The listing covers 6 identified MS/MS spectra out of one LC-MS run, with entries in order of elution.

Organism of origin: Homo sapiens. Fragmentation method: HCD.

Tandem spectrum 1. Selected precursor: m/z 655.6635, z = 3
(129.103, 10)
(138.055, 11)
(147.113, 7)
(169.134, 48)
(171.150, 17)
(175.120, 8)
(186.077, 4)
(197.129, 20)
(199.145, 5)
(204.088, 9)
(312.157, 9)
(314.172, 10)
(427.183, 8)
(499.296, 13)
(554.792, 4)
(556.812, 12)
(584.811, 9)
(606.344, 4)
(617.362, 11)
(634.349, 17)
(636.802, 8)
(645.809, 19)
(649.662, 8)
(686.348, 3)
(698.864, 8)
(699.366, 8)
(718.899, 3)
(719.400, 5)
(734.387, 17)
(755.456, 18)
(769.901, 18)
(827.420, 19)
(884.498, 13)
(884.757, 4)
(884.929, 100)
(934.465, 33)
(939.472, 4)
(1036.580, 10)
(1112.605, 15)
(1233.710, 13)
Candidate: PVDDAAEVPQREPEKER
Estimated probability: 0.99
Chemical formula: C82H133N25O31
Protein match: Protein OS-9 (OS9, Q13438)
Interpreted peaks: 169.134 is a2; 175.120 is y1; 197.129 is b2; 312.157 is b3; 427.183 is b4; 584.811 is y9^2; 634.349 is y10^2; 645.809 is b12-NH3^2; 649.662 is p-H2O^3; 698.864 is y11^2; 699.366 is y11^2 isotope; 734.387 is y12^2; 769.901 is y13^2; 827.420 is y14^2; 884.929 is y15^2; 934.465 is y16^2

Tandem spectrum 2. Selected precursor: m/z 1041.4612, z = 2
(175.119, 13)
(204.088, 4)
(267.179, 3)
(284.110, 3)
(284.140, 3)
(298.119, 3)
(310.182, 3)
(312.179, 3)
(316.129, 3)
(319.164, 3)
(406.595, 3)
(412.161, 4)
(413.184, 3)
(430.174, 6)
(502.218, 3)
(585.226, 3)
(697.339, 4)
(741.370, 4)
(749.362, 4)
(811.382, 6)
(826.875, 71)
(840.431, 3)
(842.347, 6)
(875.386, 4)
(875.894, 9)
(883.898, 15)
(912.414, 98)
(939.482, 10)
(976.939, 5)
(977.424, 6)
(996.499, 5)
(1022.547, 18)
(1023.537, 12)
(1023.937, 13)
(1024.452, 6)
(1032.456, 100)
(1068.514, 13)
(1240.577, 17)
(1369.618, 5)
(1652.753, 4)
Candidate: EWNPWEGDEKNEQQHR
Estimated probability: 0.99
Chemical formula: C89H124N28O31
Protein match: Ribitol-5-phosphate xylosyltransferase 1 (RXYLT1, Q9Y2B1)
Interpreted peaks: 175.119 is y1; 284.140 is internal-PW; 298.119 is b2-H2O; 312.179 is y2; 316.129 is b2; 412.161 is b3-H2O; 413.184 is internal-PWE; 430.174 is b3; 697.339 is y5; 811.382 is y6; 826.875 is y13^2; 842.347 is b6; 875.386 is y14-NH3^2; 883.898 is y14^2; 939.482 is y7; 976.939 is y15^2; 1032.456 is p-H2O^2; 1068.514 is y8; 1240.577 is y10; 1369.618 is y11; 1652.753 is y13

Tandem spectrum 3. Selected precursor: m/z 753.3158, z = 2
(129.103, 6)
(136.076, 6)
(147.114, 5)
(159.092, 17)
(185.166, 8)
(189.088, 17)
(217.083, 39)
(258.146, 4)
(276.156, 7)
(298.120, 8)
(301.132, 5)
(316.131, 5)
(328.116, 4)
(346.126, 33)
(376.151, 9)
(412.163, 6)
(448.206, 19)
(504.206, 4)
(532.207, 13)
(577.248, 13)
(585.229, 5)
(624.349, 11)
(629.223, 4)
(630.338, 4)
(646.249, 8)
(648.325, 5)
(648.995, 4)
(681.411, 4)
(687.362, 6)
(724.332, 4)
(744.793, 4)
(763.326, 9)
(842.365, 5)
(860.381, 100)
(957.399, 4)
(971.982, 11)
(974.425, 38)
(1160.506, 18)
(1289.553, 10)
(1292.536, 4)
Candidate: SEEWNPWEGDEK
Estimated probability: 0.99
Chemical formula: C66H88N16O25
Protein match: Ribitol-5-phosphate xylosyltransferase 1 (RXYLT1, Q9Y2B1)
Interpreted peaks: 129.103 is y1-H2O; 147.114 is y1; 159.092 is immonium W; 189.088 is a2; 217.083 is b2; 258.146 is y2-H2O; 276.156 is y2; 298.120 is internal-EW-H2O; 301.132 is internal-WN; 316.131 is internal-EW; 328.116 is b3-H2O; 346.126 is b3; 448.206 is y4; 532.207 is b4; 577.248 is y5; 585.229 is internal-PWEGD; 629.223 is b5-NH3; 646.249 is b5; 763.326 is y6; 842.365 is y7-H2O; 860.381 is y7; 957.399 is y8-NH3; 974.425 is y8; 1160.506 is y9; 1289.553 is y10

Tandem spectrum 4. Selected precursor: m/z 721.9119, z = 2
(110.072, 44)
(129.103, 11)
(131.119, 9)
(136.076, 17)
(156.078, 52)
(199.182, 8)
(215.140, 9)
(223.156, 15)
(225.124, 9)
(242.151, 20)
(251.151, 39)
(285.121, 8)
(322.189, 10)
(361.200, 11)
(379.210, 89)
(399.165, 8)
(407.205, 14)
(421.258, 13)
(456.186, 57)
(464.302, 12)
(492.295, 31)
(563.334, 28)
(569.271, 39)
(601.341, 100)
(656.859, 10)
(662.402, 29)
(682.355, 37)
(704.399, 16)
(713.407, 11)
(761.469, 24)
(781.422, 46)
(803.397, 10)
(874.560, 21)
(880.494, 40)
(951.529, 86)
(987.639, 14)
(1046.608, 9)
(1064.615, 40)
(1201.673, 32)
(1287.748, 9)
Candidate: LQHLAVVLLGNEH
Estimated probability: 0.99
Chemical formula: C65H107N19O18
Protein match: Ribitol-5-phosphate xylosyltransferase 1 (RXYLT1, Q9Y2B1)
Interpreted peaks: 110.072 is immonium H; 156.078 is y1; 223.156 is internal-HL-CO; 225.124 is b2-NH3; 242.151 is b2; 251.151 is internal-HL; 285.121 is y2; 322.189 is internal-HLA; 361.200 is b3-H2O; 379.210 is b3; 399.165 is y3; 421.258 is internal-HLAV; 456.186 is y4; 464.302 is a4; 492.295 is b4; 563.334 is b5; 569.271 is y5; 601.341 is y11^2; 656.859 is y12-NH3^2; 662.402 is b6; 682.355 is y6; 761.469 is b7; 781.422 is y7; 874.560 is b8; 880.494 is y8; 951.529 is y9; 987.639 is b9; 1046.608 is y10-H2O; 1064.615 is y10; 1201.673 is y11; 1287.748 is b12

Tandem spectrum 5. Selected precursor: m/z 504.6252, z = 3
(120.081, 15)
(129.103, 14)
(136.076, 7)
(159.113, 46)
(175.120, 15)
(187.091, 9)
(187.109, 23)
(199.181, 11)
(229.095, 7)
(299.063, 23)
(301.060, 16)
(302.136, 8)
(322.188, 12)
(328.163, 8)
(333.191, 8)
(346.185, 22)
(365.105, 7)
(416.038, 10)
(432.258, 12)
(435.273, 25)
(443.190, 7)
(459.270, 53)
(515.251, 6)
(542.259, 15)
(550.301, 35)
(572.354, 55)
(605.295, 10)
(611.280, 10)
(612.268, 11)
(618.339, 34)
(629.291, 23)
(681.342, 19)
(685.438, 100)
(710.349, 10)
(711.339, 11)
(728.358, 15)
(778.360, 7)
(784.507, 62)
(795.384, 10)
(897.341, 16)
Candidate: SVDVNNVVLILNGR
Estimated probability: 0.99
Chemical formula: C65H114N20O21
Protein match: Ribitol-5-phosphate xylosyltransferase 1 (RXYLT1, Q9Y2B1)
Interpreted peaks: 159.113 is a2; 175.120 is y1; 187.109 is b2; 229.095 is internal-NN; 302.136 is b3; 328.163 is internal-VNN; 346.185 is y3; 443.190 is internal-DVNN; 459.270 is y4; 515.251 is b5; 572.354 is y5; 611.280 is b6-H2O; 612.268 is b6-NH3; 629.291 is b6; 685.438 is y6; 710.349 is b7-H2O; 711.339 is b7-NH3; 728.358 is b7; 784.507 is y7

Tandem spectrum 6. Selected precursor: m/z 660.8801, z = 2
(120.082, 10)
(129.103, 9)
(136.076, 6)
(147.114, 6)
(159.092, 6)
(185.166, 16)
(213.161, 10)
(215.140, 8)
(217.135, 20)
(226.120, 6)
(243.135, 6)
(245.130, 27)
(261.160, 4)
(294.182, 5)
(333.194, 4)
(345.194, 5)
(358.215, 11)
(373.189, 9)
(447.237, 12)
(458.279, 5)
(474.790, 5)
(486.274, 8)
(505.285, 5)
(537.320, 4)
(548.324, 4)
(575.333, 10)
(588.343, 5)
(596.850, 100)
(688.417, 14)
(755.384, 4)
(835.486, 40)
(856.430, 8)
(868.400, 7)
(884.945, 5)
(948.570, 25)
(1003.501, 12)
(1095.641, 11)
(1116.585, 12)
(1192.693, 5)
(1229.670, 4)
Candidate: GAPFIFIKNWK
Estimated probability: 0.99
Chemical formula: C67H97N15O13
Protein match: Ribitol-5-phosphate xylosyltransferase 1 (RXYLT1, Q9Y2B1)
Interpreted peaks: 120.082 is immonium F; 129.103 is y1-H2O; 147.114 is y1; 159.092 is immonium W; 217.135 is internal-PF-CO; 226.120 is b3; 245.130 is internal-PF; 261.160 is internal-FI; 333.194 is y2; 345.194 is a4; 358.215 is internal-PFI; 373.189 is b4; 447.237 is y3; 458.279 is a5; 474.790 is y7^2; 486.274 is b5; 505.285 is internal-PFIF; 548.324 is y8^2; 575.333 is y4; 588.343 is y9-NH3^2; 596.850 is y9^2; 688.417 is y5; 835.486 is y6; 948.570 is y7; 1095.641 is y8; 1192.693 is y9